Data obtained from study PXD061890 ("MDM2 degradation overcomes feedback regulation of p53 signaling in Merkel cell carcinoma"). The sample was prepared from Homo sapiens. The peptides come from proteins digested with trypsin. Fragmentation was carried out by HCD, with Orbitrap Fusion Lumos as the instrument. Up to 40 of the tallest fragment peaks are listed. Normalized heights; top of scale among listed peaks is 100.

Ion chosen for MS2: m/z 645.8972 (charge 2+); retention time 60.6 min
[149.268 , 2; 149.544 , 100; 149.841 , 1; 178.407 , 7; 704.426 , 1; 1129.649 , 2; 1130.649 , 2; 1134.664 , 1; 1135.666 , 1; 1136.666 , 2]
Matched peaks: b4 (704.426)
Sequence: (+304.21)-TLANILWR
Certainty: 0.60
Neutral mass: 1289.780 Da